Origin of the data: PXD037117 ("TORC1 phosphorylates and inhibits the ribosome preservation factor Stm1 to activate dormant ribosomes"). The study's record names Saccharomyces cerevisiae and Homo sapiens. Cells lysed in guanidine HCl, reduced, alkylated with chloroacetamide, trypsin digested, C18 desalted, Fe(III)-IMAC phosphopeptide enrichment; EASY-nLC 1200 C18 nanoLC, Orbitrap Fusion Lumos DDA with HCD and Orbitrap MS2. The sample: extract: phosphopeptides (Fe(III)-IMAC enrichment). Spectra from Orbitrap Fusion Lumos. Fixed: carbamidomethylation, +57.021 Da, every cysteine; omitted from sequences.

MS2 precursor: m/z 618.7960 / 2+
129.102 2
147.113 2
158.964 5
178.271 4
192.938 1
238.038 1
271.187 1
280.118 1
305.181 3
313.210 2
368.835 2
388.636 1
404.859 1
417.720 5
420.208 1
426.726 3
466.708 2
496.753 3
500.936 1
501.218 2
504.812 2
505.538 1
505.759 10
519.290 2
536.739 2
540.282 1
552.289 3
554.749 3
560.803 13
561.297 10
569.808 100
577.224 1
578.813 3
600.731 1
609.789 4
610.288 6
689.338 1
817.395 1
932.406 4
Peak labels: 147.113 = y1 +K, 305.181 = y3 +SA, 420.208 = y4 +D, 313.210 = b2 +RR, 932.406 = b7, 466.708 = b7++, 129.102 = y1-H2O, 689.338 = y7-H3PO4, 519.290 = b4-H3PO4, 417.720 = b7-H3PO4++, 501.218 = b8-H2O++, 496.753 = b9-H3PO4++, 536.739 = b9-H2O++, 569.808 = precursor-H3PO4++, 609.789 = precursor-H2O++, 610.288 = precursor-NH3++
Putative peptide: RRHS(+79.97)SLDSAK (75%) or RRHSS(+79.97)LDSAK (25%)
The site of the modification is ambiguous.
Precursor neutral mass: 1235.577 Da